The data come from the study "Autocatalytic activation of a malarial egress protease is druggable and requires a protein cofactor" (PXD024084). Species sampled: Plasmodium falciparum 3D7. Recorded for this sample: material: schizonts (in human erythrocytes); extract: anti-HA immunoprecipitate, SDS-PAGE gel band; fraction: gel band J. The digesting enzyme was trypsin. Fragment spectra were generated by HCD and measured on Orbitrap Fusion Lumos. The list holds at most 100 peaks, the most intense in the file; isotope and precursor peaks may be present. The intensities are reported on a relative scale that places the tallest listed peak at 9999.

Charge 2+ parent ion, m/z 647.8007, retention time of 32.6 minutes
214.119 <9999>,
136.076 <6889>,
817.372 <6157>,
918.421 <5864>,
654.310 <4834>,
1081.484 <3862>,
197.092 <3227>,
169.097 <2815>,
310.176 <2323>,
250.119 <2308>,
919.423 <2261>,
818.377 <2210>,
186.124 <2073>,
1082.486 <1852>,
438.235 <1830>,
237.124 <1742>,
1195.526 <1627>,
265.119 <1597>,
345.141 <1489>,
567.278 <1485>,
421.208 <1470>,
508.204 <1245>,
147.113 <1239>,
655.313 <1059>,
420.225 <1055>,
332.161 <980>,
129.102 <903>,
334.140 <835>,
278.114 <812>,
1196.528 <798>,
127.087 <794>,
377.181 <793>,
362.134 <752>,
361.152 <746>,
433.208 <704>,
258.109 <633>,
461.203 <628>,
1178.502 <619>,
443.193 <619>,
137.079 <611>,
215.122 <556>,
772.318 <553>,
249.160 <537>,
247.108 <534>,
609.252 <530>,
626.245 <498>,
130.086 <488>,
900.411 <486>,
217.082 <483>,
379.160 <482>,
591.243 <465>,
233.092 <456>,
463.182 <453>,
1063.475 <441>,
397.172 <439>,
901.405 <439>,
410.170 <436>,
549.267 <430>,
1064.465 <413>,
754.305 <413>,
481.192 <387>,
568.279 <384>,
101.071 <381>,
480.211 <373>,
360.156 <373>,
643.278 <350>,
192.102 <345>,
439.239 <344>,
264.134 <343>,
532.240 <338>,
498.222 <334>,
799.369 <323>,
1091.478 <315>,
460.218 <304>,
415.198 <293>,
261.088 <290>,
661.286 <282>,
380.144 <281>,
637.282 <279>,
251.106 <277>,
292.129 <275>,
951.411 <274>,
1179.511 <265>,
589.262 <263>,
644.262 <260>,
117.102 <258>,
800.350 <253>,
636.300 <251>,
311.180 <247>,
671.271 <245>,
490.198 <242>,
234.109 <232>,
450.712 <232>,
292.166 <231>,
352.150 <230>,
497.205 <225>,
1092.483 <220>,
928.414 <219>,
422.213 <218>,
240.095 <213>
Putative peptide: VNYTYSEQYK, probability 0.99
Elemental formula: C59H83N13O20 | Protein: Merozoite surface protein MSA180 (PF3D7_1014100, Q8IJQ4) | Taxon: Plasmodium falciparum | Peptide ends: one end was not made by the enzyme | Order not shown by the fragments: none
Fragment assignments: 147.113 y1; 310.176 y2; 438.235 y3; 567.278 y4; 654.310 y5; 817.372 y6; 918.421 y7; 1081.484 y8; 1195.526 y9; 214.119 b2; 377.181 b3; 129.102 y1-18; 130.086 y1-17; 292.166 y2-18; 420.225 y3-18; 421.208 y3-17; 549.267 y4-18; 636.300 y5-18; 637.282 y5-17; 799.369 y6-18; 800.350 y6-17; 900.411 y7-18; 450.712 y7-18^2; 1063.475 y8-18; 1064.465 y8-17; 532.240 y8-18^2; 1178.502 y9-17; 589.262 y9-18^2; 197.092 b2-17; 360.156 b3-17; 460.218 b4-18; 461.203 b4-17; 186.124 a2; 217.082 int SE; 237.124 int YT-28; 247.108 int YT-18; 250.119 int NY-28; 258.109 int EQ; 264.134 int QY-28; 265.119 int YT; 278.114 int NY; 292.129 int QY; 334.140 int TYS-18; 345.141 int SEQ; 352.150 int TYS; 361.152 int NYT-18; 362.134 int YSE-18; 379.160 int NYT; 380.144 int YSE; 481.192 int TYSE; 508.204 int YSEQ; 101.071 imm. Q; 136.076 imm. Y; 137.079 imm. Y iso1; 215.122 b2 iso1; 311.180 y2 iso1; 422.213 y3-17 iso1; 439.239 y3 iso1; 568.279 y4 iso1; 655.313 y5 iso1; 818.377 y6 iso1; 919.423 y7 iso1; 1082.486 y8 iso1; 1179.511 y9-17 iso1; 1196.528 y9 iso1